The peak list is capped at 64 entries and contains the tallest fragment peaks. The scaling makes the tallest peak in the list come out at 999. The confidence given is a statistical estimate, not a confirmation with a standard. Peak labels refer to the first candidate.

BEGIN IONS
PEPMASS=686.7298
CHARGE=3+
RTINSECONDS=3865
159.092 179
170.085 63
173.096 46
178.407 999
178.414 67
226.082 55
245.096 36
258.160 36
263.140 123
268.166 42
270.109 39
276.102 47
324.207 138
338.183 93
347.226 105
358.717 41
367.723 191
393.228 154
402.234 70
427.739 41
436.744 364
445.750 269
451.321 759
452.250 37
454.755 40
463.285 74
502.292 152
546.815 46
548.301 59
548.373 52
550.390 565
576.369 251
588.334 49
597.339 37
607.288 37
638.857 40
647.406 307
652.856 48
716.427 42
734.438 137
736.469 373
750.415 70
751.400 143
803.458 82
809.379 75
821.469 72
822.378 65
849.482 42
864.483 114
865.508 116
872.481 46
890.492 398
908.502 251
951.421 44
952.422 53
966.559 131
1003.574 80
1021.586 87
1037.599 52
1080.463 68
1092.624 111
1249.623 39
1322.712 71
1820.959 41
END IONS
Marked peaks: 451.32 [y_1 +K(tmtpro)]; 550.39 [y_2 +V]; 736.47 [y_3 +W]; 865.51 [y_4 +E]; 966.56 [y_5 +T]; 1037.60 [y_6 +A]; 463.29 [b_2 +(tmtpro)-SA]; 576.37 [b_3 +I]; 647.41 [b_4 +A]; 734.44 [b_5 +S]; 821.47 [b_6 +S]; 908.50 [b_7 +S]; 1021.59 [b_8 +L]; 1092.62 [b_9 +A]; 1322.71 [b_11 +TE]; 716.43 [b_5-H2O]; 803.46 [b_6-H2O]; 890.49 [b_7-H2O]; 1003.57 [b_8-H2O]; 548.37 [a_3]; 159.09 [W immonium]
Best match: (tmtpro)-SAIASSSLATEWVK(tmtpro)
Probability: 99%
Alternatives: none found
Monoisotopic mass: 2057.1654 Da
From protein: Iron-sulfur cluster assembly enzyme ISCU (ISCU, Q9H1K1)
Location: 97-110
Organism: Homo sapiens
Peptide ends: one end was not made by the enzyme
Residues the ladder does not order: S1-A2

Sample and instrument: Species of origin: Homo sapiens. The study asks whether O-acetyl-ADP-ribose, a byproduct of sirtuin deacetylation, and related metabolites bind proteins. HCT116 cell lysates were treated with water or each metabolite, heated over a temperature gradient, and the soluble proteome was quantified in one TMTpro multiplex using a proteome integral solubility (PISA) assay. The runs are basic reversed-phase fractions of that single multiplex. Protease: trypsin. Tandem mass spectra were obtained on Orbitrap Fusion Lumos by means of HCD fragmentation.